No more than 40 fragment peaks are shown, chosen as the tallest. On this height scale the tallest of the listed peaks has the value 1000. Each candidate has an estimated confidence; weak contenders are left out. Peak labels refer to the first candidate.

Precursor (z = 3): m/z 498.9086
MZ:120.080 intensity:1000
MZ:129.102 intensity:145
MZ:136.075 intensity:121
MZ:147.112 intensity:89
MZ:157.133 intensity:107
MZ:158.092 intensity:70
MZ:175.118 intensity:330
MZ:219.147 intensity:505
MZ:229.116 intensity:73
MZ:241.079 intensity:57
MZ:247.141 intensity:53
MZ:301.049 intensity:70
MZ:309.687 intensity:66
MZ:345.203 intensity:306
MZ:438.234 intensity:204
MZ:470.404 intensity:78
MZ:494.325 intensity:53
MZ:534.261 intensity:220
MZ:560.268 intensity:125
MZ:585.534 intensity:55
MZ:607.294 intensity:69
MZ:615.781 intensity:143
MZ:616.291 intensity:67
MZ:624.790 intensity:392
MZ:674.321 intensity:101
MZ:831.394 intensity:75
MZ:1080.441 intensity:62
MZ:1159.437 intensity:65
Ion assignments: 175.118 y_1+ +R, 309.687 y_5++, 345.203 y_6++ +A, 438.234 y_8++ +AD, 560.268 y_10++ +ED, 624.790 y_11++ +E, 674.321 y_12++ +V, 247.141 b_2+ +FV, 158.092 y_1-NH3+, 615.781 y_11-H2O++, 219.147 a_2+, 229.116 int. VE, 120.080 Imm-F
Proposed peptide: FVEEDADAVSTRR
Certainty: 0.99
Formula: C62H99N19O24
Calculated monoisotopic mass: 1493.7110 Da
Precursor error: -4.7 ppm
Explained intensity: 72%
Bond coverage: 7 of 12
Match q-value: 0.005
From protein: histidine kinase (NITMOv2_0173, A0A0K2G6N9)
Residues whose order the peaks leave open: E4-D5, A6-D7, V9-R12

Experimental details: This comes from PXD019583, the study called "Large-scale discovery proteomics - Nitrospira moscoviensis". The biological source of the sample is Nitrospira moscoviensis. Protease for the digest: trypsin. Acquisition instrument: Q Exactive.